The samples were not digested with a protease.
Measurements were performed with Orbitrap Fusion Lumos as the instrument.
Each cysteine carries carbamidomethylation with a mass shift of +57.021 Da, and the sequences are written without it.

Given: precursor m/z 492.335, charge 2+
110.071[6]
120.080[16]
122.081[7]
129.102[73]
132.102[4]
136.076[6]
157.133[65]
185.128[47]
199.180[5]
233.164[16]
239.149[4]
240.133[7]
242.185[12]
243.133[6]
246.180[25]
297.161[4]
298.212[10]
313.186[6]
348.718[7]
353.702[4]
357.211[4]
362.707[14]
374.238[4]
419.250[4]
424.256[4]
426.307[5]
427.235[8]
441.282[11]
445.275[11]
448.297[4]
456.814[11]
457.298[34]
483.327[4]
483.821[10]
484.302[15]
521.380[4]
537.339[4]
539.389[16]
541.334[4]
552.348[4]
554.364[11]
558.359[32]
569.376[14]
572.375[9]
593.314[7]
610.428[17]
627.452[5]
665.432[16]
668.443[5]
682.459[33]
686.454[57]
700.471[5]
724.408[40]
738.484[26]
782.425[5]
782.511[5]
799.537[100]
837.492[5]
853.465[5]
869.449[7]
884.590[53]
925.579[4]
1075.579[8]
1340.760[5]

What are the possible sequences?
ALLKLAQKV
Assignment confidence: 0.99

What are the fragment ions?
a2+ 157.133 | b2+ 185.128 | internal-LK 242.185 | y2+ 246.180 | b3+ 298.212 | internal-LAQ 313.186 | y3-NH3+ 357.211 | y3+ 374.238 | b4+ 426.307 | internal-KLAQ 441.282 | y4+ 445.275 | y8-NH3++ 448.297 | y8++ 456.814 | p-H2O++ 483.327 | p-NH3++ 483.821 | b5-H2O+ 521.380 | b5+ 539.389 | y5-NH3+ 541.334 | y5+ 558.359 | b6+ 610.428 | y6+ 686.454 | b7+ 738.484 | y7-NH3+ 782.511 | y7+ 799.537

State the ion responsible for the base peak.
What appears at m/z 799.537 is y7+, namely the last 7 residues (LKLAQKV), charge 1+.